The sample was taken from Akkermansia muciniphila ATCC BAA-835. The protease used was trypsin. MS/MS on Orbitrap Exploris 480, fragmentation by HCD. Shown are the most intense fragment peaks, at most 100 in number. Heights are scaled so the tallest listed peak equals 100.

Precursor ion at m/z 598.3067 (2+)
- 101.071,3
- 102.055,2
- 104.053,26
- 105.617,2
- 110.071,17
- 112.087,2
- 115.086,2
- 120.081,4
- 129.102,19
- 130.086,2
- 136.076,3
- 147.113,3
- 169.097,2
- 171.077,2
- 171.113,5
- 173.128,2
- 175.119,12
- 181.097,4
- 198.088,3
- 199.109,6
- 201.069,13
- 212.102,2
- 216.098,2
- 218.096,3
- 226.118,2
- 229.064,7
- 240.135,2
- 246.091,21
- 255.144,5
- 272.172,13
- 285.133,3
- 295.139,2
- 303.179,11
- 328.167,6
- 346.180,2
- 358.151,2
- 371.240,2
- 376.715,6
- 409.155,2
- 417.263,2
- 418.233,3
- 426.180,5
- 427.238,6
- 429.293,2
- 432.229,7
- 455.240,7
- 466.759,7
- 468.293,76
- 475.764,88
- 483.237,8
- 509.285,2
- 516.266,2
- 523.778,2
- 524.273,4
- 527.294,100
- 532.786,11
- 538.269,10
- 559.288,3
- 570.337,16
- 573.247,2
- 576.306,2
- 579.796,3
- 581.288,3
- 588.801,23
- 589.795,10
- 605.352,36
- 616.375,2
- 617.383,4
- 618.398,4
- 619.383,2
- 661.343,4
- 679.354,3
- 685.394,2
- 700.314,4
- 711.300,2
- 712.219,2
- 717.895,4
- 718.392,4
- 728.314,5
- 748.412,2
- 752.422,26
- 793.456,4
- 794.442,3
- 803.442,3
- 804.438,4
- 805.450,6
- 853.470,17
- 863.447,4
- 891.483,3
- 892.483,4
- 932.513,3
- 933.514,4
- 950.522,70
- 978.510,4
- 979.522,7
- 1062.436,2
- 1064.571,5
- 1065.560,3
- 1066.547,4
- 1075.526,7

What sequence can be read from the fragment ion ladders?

Precursor m/z = 598.3067, charge = 2+, neutral mass = 1194.599 Da.

In the y series, reading runs from the C-terminus and begins at water plus a proton (19.018):
y1 175.119: +156.101 = R
y2 272.172: +97.053 = P
y3 371.240: +99.068 = V
y4 468.293: +97.053 = P
y5 605.352: +137.059 = H
y6 752.422: +147.070 = F
y7 853.470: +101.048 = T
y8 950.522: +97.052 = P
y9 1064.571: +114.049 = N
The gap from the last y ion to the whole peptide (MH+) is 131.04, which corresponds to M

Here is the b series, read from the N-terminus and starting from a proton (1.007):
b2 246.091: +245.084 = a gap that could be M + N
b? 728.314: +482.223 = a gap (residues unknown)

It matches MNPTFHPVPR, which is 1194.597 Da by calculation.

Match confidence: very strong
Labelled peaks:
104.053	imm. M
110.071	imm. H
112.087	imm. R-NH3
120.081	imm. F
171.113	internal-PT-CO
175.119	y1+
181.097	internal-PT-H2O
199.109	internal-PT
212.102	internal-NP
218.096	a2+
229.064	b2-NH3+
246.091	b2+
255.144	y2-NH3+
272.172	y2+
285.133	internal-FH
303.179	y5++
371.240	y3+
376.715	y6++
418.233	y7-H2O++
426.180	b4-H2O+
427.238	y7++
466.759	y8-H2O++
468.293	y4+
475.764	y8++
483.237	internal-PTFH
523.778	y9-H2O++
524.273	y9-NH3++
532.786	y9++
573.247	b5-H2O+
589.795	precursor-NH3++
605.352	y5+
679.354	internal-PTFHPV
711.300	b6-NH3+
728.314	b6+
752.422	y6+
853.470	y7+
932.513	y8-H2O+
950.522	y8+
1064.571	y9+